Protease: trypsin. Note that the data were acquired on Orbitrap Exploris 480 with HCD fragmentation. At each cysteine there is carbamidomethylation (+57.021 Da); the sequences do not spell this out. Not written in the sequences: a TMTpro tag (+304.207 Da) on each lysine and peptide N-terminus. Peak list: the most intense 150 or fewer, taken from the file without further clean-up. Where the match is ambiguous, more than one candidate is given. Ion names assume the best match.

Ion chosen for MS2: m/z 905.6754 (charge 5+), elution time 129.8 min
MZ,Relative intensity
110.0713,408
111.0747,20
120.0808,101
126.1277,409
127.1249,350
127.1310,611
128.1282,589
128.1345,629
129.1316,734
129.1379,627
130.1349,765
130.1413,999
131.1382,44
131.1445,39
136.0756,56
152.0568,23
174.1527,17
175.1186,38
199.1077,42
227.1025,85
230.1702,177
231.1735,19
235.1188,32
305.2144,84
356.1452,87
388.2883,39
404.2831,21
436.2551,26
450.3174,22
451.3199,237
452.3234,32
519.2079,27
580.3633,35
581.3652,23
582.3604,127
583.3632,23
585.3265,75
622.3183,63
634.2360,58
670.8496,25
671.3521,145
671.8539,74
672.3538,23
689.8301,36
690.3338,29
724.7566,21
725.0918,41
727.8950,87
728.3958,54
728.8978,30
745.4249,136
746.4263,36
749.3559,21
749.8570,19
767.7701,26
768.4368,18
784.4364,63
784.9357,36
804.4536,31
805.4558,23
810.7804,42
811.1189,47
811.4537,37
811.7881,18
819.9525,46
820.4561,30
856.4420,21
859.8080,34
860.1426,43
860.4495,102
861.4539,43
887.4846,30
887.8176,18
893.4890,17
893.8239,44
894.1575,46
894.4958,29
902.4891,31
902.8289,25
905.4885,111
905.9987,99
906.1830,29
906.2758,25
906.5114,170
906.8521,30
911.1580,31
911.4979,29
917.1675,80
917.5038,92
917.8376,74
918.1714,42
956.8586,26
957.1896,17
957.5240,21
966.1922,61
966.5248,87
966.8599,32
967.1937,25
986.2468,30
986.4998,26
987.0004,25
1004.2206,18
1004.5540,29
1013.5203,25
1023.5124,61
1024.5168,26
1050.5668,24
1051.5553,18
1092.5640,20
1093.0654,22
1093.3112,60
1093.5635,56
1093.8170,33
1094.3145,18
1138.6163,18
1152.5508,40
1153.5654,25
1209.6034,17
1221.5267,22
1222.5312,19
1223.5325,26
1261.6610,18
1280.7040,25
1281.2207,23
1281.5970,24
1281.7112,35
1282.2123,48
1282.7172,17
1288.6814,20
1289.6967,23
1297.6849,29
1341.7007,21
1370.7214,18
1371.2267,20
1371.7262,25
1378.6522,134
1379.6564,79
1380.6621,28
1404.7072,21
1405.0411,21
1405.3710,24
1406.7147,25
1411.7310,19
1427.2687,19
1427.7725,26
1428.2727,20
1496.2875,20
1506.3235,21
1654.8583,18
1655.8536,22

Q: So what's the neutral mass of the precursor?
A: 4523.341 Da, found by subtracting 1.00728 from the m/z and multiplying the difference by 5.

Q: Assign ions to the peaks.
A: y1 = 451.3199 | y2 = 582.3604 | y3 = 745.4249 | y4 = 860.4495 | y5 = 1023.5124 | y6 = 1152.5508 | y7 = 1281.5970 | y8 = 1378.6522 | y8^2 = 689.8301 | y19^3 = 986.4998 | b1 = 436.2551 | b3 = 622.3183 | b5^2 = 585.3265 | b7 = 1341.7007 | b7^2 = 671.3521 | b8^2 = 727.8950 | b9^2 = 784.4364 | b10^2 = 819.9525 | b12^3 = 724.7566 | b13^3 = 767.7701 | b14^3 = 810.7804 | b15^3 = 859.8080 | b16^3 = 893.4890 | b17^3 = 917.1675 | b18^3 = 966.1922 | y9-H2O^2 = 749.3559 | int. PE-CO = 199.1077 | int. PE = 227.1025 | int. HP = 235.1188 | int. PEE = 356.1452 | int. PEEY = 519.2079 | int. PEEYD = 634.2360 | immonium H = 110.0713 | immonium F = 120.0808 | immonium Y = 136.0756 | intact tag = 305.2144 | reporter = 126.1277 | reporter = 127.1249 | reporter = 127.1310 | reporter = 128.1282 | reporter = 128.1345 | reporter = 129.1316 | reporter = 129.1379 | reporter = 130.1349 | reporter = 130.1413 | reporter = 131.1382 | reporter = 131.1445 | immonium H+i = 111.0747 | y1+i = 452.3234 | y2+i = 583.3632 | b7^2+i = 671.8539 | b7^2+2i = 672.3538 | y8^2+i = 690.3338 | b12^3+i = 725.0918 | b8^2+i = 728.3958 | b8^2+2i = 728.8978 | y3+i = 746.4263 | y9-H2O^2+i = 749.8570 | b9^2+i = 784.9357 | b14^3+i = 811.1189 | b14^3+2i = 811.4537 | b14^3+3i = 811.7881 | b10^2+i = 820.4561 | b15^3+i = 860.1426 | y4+i = 861.4539 | b16^3+i = 893.8239 | b16^3+2i = 894.1575 | b16^3+3i = 894.4958 | b17^3+i = 917.5038 | b17^3+2i = 917.8376 | b17^3+3i = 918.1714 | b18^3+i = 966.5248 | b18^3+2i = 966.8599 | b18^3+3i = 967.1937 | y5+i = 1024.5168 | y8+i = 1379.6564 | y8+2i = 1380.6621

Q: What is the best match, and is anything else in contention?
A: MADKDGDLIATKEEFTAFLHPEEYDYMK
How sure: very strong

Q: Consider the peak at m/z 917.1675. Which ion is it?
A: The peak at m/z 917.1675 comes from b17^3, that is, the first 17 residues (MADKDGDLIATKEEFTA), charge 3+.

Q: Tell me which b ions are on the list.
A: b1, b3, b5, b7, b8, b9, b10, b12, b13, b14, b15, b16, b17 and b18.

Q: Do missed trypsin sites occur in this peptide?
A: Number missed: 2, directly after K4 and K12.

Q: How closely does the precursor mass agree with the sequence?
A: The error is +0.4 ppm, given a calculated m/z of 905.6750.